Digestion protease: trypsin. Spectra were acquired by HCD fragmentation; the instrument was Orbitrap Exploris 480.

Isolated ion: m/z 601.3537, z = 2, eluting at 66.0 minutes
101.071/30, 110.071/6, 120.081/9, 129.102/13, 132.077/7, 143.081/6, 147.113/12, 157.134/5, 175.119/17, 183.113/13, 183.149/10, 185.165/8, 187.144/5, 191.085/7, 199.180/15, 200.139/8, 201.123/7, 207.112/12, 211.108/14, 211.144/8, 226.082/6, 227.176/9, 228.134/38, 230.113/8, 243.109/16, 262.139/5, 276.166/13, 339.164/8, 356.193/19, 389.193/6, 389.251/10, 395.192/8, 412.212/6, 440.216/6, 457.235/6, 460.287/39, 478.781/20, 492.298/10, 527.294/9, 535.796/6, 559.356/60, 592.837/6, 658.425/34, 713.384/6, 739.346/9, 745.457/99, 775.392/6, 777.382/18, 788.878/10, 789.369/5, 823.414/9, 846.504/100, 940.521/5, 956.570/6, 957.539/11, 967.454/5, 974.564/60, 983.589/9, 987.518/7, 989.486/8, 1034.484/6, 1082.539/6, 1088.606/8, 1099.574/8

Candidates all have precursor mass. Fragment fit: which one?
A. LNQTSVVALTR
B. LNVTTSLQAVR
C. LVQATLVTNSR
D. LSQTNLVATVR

Answer: A

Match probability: 0.90
Peak labels:
101.071,Imm-Q
175.119,y1+
200.139,a2+
211.108,b2-NH3+
228.134,b2+
230.113,internal-QT
243.109,internal-NQ
276.166,y2+
339.164,b3-NH3+
356.193,b3+
389.251,y3+
440.216,b4-NH3+
457.235,b4+
460.287,y4+
478.781,y9-H2O++
535.796,y10-H2O++
559.356,y5+
592.837,precursor-NH3++
658.425,y6+
745.457,y7+
846.504,y8+
957.539,y9-NH3+
974.564,y9+
1088.606,y10+